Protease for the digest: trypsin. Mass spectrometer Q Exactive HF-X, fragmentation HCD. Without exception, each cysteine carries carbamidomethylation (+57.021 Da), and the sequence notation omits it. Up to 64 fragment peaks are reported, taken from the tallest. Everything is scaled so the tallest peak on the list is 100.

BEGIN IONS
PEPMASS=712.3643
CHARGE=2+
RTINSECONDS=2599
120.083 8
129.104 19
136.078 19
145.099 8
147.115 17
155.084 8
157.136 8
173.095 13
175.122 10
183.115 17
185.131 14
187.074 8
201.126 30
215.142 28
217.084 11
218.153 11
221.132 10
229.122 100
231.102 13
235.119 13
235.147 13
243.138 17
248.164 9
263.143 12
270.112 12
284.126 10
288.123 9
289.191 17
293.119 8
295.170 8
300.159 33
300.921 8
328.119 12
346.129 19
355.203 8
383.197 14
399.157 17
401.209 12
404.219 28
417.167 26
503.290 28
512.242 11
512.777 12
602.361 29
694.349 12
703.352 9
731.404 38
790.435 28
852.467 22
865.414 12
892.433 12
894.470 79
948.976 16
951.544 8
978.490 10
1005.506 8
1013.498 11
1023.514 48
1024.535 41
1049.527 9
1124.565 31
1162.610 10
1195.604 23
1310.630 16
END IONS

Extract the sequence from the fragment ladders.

With a charge of 2+, the precursor at m/z 712.3643 amounts to 1422.714 Da as a neutral molecule.

The y ladder begins at 19.018 (water plus a proton) and is read from the C-terminus:
y1 147.115: +128.097 = K
y2 218.153: +71.038 = A
y3 289.191: +71.038 = A
y4 404.219: +115.028 = D
y5 503.290: +99.071 = V
y6 602.361: +99.071 = V
y7 731.404: +129.043 = E
y8 894.470: +163.066 = Y
y9 1023.514: +129.044 = E
y10 1124.565: +101.051 = T
y11 1195.604: +71.039 = A
y12 1310.630: +115.026 = D
The last y ion falls 113.09 short of MH+, which corresponds to L/I

In the b series, reading runs from the N-terminus and begins at a proton (1.007):
b2 229.122: +228.115 = a mass that would fit D + L/I, or E + V
b3 300.159: +71.037 = A
b4 401.209: +101.050 = T

This spectrum was matched to LDATEYEVVDAAK, which has a computed mass of 1422.688 Da. The masses do not tell L from I, so that choice is not read from the ladders.

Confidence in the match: 99%
Explained peaks: 129.104: y1-18; 136.078: imm. Y; 145.099: internal AT-28; 147.115: y1; 155.084: internal AT-18; 173.095: internal AT; 187.074: internal DA; 201.126: a2; 218.153: y2; 229.122: b2; 231.102: internal TE; 270.112: internal DAT-18; 288.123: internal DAT; 289.191: y3; 293.119: internal EY; 300.159: b3; 383.197: b4-18; 401.209: b4; 404.219: y4; 417.167: internal DATE; 503.290: y5; 512.242: b5-18; 602.361: y6; 703.352: precursor-18^2+; 731.404: y7; 894.470: y8; 1005.506: y9-18; 1023.514: y9; 1124.565: y10; 1195.604: y11; 1310.630: y12